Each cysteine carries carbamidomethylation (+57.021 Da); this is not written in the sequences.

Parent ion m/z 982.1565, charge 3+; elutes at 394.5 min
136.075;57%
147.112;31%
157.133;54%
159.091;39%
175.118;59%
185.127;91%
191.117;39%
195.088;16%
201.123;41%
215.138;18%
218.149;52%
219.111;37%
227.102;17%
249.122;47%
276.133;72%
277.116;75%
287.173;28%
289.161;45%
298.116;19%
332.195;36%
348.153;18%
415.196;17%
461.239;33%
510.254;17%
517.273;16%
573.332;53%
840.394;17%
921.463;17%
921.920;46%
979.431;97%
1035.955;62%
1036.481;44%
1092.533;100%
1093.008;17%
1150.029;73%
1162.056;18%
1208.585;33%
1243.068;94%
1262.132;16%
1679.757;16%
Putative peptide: GFAFVTFANPADVDKVLESGPHQLDNR (low)
Observed mass: 2943.448 Da
Assignments: 276.133 b3, 175.118 y1, 289.161 y2, 517.273 y4, 1262.132 b24-H2O 2+

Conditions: Sample from Trichoplax sp. H2. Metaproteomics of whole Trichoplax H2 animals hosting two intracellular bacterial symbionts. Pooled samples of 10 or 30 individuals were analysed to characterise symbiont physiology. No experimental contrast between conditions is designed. Experimental condition: material: whole animals. Cleaved with trypsin. Instrument and fragmentation method: Q Exactive, HCD.